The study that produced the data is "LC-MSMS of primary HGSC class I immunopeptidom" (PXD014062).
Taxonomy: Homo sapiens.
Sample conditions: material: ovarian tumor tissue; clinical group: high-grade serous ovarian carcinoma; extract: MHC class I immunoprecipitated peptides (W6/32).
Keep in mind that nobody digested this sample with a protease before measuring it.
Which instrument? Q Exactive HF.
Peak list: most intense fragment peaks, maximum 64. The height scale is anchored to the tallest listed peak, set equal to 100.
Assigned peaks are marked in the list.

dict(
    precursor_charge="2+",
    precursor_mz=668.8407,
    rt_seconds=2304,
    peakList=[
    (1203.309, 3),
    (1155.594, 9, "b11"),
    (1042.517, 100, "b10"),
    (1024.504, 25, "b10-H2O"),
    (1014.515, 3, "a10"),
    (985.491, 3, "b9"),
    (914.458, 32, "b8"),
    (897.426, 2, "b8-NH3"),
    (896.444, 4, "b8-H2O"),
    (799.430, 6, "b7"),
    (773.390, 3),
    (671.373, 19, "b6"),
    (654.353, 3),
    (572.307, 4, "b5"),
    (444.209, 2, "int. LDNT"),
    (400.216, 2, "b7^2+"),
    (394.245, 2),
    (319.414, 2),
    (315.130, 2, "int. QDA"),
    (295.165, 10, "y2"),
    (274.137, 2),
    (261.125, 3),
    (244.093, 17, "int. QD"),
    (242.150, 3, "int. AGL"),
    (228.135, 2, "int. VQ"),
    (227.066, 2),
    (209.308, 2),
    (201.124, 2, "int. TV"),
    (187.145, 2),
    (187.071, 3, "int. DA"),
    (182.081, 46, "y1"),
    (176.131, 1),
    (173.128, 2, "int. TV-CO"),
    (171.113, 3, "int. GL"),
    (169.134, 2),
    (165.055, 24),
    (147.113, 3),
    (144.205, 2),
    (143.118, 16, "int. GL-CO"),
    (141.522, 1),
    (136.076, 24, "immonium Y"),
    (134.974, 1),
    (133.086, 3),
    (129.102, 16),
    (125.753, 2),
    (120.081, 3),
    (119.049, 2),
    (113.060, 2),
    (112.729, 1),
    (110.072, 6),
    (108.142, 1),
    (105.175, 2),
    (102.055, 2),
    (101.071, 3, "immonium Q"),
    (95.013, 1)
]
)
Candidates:
#1 KLDNTVQDAGLY (near certain, 99%)
Modifications: none
Formula: C58H93N15O21
Monoisotopic mass: 1335.6670 Da
Error: -0.1 ppm
Explained intensity: 77%
Cleavages seen: 7 of 11
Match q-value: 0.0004
Protein: Ubiquitin carboxyl-terminal hydrolase 4 (USP4, Q13107)
Taxon: Homo sapiens
Neutral mass: 1335.667 Da
Residues whose order the peaks leave open: K1-T5